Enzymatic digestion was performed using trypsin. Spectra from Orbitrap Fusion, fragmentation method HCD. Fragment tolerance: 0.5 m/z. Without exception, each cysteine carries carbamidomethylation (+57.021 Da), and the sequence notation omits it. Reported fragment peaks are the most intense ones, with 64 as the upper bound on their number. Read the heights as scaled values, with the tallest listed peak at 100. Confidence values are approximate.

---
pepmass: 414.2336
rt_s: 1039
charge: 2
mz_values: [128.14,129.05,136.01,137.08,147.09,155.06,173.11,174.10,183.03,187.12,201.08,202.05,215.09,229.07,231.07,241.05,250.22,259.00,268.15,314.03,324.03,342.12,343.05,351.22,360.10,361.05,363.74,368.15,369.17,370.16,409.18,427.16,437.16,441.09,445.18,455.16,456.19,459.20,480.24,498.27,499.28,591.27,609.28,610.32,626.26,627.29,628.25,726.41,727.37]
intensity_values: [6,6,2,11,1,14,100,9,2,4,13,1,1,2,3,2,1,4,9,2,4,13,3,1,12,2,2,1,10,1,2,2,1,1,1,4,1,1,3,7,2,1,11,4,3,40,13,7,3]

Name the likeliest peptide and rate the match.
TVEETIK(+8) [confident]

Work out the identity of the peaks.
y1-H2O 137.08; y1 155.06; a2 173.11; b2 201.08; y2 268.15; y3 369.17; y3 M+1 370.16; y4-H2O 480.24; y4 498.27; y4 M+1 499.28; y5-H2O 609.28; y5 627.29; y5 M+1 628.25; y6 726.41; y6 M+1 727.37

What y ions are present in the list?
y1, y2, y3, y4, y5 and y6.

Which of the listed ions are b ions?
b2.